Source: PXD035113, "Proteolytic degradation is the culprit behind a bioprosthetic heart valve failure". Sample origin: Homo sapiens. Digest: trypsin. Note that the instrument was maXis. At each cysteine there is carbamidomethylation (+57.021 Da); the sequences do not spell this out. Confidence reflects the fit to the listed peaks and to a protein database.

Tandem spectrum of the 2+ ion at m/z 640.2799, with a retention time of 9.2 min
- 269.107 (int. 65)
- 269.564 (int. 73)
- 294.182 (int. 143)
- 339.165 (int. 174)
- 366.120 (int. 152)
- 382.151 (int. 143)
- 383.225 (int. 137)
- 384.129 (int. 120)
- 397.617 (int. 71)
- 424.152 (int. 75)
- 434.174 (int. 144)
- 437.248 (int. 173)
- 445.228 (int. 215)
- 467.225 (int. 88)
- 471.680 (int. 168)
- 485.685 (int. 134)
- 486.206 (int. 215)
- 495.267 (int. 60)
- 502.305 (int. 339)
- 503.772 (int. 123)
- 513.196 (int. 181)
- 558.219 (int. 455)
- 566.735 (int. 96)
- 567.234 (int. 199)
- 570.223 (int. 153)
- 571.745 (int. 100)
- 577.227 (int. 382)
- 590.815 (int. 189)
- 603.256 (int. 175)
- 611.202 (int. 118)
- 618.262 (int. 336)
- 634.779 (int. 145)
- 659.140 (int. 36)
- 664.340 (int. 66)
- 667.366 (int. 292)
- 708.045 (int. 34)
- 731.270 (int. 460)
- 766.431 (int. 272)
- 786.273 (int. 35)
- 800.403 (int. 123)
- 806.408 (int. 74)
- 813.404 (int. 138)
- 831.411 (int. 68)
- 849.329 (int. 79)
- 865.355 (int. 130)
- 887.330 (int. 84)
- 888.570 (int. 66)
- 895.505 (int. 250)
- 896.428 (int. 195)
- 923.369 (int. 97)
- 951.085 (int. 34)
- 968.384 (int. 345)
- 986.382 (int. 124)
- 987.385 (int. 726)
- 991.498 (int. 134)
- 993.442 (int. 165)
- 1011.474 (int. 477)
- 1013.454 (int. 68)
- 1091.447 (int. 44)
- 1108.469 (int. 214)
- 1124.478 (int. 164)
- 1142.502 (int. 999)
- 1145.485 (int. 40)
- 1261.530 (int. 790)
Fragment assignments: {"b2": 269.107, "y2": 294.182, "b3-18": 366.120, "b3": 384.129, "b10-18^2": 558.219, "b10^2": 567.234, "y10^2": 571.745, "y8": 896.428, "b9-18": 968.384, "b9": 986.382, "y9-18": 993.442, "y10-18": 1124.478, "y10": 1142.502}
Candidate: HMN[Deamidated]GYGSHTFK [98%]
Molecular formula: C56H78N16O17S | Monoisotopic mass: 1278.5452 Da | Error: +0.1 ppm | Matched intensity: 27% | Bonds covered: 5 of 10 | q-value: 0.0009 | Observed mass: 1278.545 Da | Order not fixed by the main ion series: G4-T9